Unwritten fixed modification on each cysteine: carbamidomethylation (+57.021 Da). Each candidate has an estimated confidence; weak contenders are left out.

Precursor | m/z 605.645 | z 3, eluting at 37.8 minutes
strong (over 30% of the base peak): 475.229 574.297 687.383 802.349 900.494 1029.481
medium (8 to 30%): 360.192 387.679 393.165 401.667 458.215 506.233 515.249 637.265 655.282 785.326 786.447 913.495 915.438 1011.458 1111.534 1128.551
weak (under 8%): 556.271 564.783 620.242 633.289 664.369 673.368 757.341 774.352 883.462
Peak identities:
| m/z | ion |
|---|---|
| 475.229 | y4 |
| 574.297 | y5 |
| 687.383 | y6 |
| 786.447 | y7 |
| 900.494 | y8 |
| 655.282 | b6 |
| 802.349 | b7 |
| 915.438 | b8 |
| 1029.481 | b9 |
| 515.249 | b9++ |
| 1128.551 | b10 |
| 564.783 | b10++ |
| 883.462 | y8-NH3 |
| 637.265 | b6-H2O |
| 785.326 | b7-NH3 |
| 393.165 | b7-NH3++ |
| 1011.458 | b9-H2O |
| 506.233 | b9-H2O++ |
| 1111.534 | b10-NH3 |
| 556.271 | b10-NH3++ |
| 774.352 | a7 |
Hits:
* QSHTSNFLNVLVDANR [99%]
Mods: none; Formula: C77H123N25O26; Matched intensity: 86%; Order not shown by the fragments: Q1-N6, D13-R16

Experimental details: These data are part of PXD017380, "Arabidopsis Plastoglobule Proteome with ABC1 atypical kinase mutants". Material from Arabidopsis thaliana was analysed. The sample: strain: Col-0; time: 2.5 weeks growth; medium: soil, 16 hour photoperiod. The enzyme used for digestion was trypsin. The measurements were made on Q Exactive.